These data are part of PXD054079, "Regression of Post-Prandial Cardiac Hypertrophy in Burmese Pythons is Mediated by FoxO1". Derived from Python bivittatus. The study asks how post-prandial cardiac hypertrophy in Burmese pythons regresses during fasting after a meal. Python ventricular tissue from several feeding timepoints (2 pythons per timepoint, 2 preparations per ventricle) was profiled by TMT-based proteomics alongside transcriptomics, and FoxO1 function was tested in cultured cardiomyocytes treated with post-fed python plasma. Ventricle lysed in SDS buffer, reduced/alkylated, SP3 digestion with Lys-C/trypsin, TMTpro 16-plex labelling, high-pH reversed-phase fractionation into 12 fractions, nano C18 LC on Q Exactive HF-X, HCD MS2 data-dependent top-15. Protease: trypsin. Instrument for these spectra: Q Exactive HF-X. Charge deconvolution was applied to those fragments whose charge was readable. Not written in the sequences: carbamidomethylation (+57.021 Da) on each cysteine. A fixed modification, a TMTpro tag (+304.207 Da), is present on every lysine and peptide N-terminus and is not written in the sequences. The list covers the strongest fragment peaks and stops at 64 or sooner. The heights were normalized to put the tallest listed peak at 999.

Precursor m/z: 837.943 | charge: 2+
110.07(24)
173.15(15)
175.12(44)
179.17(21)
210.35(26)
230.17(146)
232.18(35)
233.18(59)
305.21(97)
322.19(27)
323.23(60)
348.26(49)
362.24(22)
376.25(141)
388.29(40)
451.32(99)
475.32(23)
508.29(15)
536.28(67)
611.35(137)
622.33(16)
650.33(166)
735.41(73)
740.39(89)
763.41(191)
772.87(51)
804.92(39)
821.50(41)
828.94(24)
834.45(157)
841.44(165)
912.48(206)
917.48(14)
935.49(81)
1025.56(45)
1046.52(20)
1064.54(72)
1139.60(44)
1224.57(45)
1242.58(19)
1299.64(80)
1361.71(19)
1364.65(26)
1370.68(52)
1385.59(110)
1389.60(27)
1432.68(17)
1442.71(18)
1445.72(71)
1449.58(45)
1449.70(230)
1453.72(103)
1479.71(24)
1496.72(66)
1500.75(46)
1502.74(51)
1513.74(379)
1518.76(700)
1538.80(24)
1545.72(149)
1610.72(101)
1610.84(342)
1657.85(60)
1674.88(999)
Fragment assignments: 305.21 is tag ion, 348.26 is a1, 376.25 is b1, 451.32 is y1, 508.29 is a2, 536.28 is b2, 611.35 is y2, 622.33 is a3, 650.33 is b3, 735.41 is a4, 740.39 is y3, 763.41 is b4, 828.94 is precursor-18^2, 834.45 is b5, 841.44 is y4, 912.48 is y5, 917.48 is b6-18, 935.49 is b6, 1025.56 is y6, 1046.52 is b7-18, 1064.54 is b7, 1139.60 is y7, 1224.57 is b8, 1299.64 is y8, 1674.88 is precursor
ID: ACNIATECK
Est. probability: 0.99
Modifications: only the fixed ones
Calculated monoisotopic mass: 1673.8726 Da
Bond coverage: 8 of 8
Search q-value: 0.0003
From protein: Serine/threonine-protein kinase MRCK alpha (CDC42BPA, A0A9F2QZI7)
Location: 696-704
Organism: Python bivittatus
Observed mass: 1673.871 Da